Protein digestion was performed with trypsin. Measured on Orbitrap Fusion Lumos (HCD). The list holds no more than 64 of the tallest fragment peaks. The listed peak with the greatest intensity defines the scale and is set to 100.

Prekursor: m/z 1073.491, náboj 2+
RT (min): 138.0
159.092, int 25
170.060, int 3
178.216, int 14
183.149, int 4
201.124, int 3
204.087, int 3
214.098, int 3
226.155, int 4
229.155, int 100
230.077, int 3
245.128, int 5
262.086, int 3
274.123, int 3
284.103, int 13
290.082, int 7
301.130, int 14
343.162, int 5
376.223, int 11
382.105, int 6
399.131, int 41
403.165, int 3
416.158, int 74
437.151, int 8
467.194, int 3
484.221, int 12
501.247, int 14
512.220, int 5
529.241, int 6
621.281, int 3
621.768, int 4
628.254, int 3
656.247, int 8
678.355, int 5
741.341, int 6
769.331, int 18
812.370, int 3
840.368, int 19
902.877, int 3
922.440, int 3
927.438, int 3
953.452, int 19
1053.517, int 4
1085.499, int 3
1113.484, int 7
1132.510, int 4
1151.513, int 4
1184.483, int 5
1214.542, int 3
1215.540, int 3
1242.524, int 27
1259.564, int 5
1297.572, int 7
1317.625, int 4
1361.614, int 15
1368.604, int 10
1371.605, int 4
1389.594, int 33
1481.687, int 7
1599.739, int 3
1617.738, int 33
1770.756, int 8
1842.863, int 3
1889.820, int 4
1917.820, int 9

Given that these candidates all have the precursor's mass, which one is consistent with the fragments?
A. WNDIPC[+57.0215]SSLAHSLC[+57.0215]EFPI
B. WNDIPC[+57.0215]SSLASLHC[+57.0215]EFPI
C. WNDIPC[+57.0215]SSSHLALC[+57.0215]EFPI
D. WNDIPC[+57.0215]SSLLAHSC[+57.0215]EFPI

Answer: C
b and y ion matches: 11 for A, 10 for B, 13 for C and 10 for D.

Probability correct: 0.99
Peaks accounted for: y2 at 229.155, y3 at 376.223, y14 at 1617.738, b2 at 301.130, b3 at 416.158, b4 at 529.241, b10 at 1184.483, b11 at 1297.572, b12 at 1368.604, b13 at 1481.687, b13^2 at 741.341, b15 at 1770.756, b16 at 1917.820, y14-H2O at 1599.739, b2-NH3 at 284.103, b3-NH3 at 399.131, b4-NH3 at 512.220, a4 at 501.247, internal ND at 230.077, internal FP at 245.128, internal C[+57.0215]E-CO at 262.086, internal LC[+57.0215] at 274.123, internal C[+57.0215]E at 290.082, internal NDI at 343.162, internal LC[+57.0215]E at 403.165, internal C[+57.0215]EF at 437.151, internal PC[+57.0215]SSSH at 656.247, Imm-W at 159.092